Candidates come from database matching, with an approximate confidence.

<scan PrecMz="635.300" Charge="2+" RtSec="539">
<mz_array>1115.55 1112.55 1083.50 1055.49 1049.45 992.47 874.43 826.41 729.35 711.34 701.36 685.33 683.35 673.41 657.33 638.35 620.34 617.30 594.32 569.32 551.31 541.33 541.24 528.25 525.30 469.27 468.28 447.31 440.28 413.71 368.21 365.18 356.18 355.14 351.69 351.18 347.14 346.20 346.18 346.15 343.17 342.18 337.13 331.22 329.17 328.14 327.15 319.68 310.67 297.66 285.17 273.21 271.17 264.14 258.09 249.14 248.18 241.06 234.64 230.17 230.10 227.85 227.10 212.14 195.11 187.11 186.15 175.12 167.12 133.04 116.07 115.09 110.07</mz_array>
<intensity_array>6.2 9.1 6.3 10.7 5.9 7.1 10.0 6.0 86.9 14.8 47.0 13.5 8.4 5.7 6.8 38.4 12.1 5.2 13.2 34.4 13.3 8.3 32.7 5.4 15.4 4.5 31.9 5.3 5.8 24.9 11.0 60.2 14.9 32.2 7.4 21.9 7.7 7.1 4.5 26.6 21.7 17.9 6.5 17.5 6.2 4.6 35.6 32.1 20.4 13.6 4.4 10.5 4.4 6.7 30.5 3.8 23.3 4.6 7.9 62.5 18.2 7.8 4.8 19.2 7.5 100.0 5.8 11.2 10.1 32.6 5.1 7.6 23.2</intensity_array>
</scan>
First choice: [TMT6plex]-THTC[Carbamidomethyl]PPC[Carbamidomethyl]PA
Estimated confidence: 0.99
Chemical formula: C50[13C]4H85N14[15N]O16S2; Calculated mass: 1268.5845 Da; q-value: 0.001; Peptide ends: one end was not made by the enzyme
Marked peaks: y2+ +PA 187.11 | y5+ +PPC[Carbamidomethyl] 541.24 | b1+ +[TMT6plex]-T 331.22 | b2+ +H 468.28 | b3+ +T 569.32 | b4+ +C[Carbamidomethyl] 729.35 | b4++ 365.18 | b5+ +P 826.41 | b5++ 413.71 | b7+ +PC[Carbamidomethyl] 1083.50 | b3-H2O+ 551.31 | b4-H2O+ 711.34 | b4-H2O++ 356.18 | a2+ 440.28 | a3+ 541.33 | a4+ 701.36 | a7+ 1055.49 | internal C[Carbamidomethyl]PP 355.14 | immonium H 110.07 | immonium C(cam) 133.04 | tag ion 230.17

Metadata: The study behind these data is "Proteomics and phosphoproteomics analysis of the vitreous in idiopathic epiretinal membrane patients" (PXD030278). The specimen is from Homo sapiens. Sample conditions: material: vitreous humor. Peptides were generated by digestion with trypsin. The measurements used Orbitrap Exploris 480 as the mass spectrometer and HCD for fragmentation.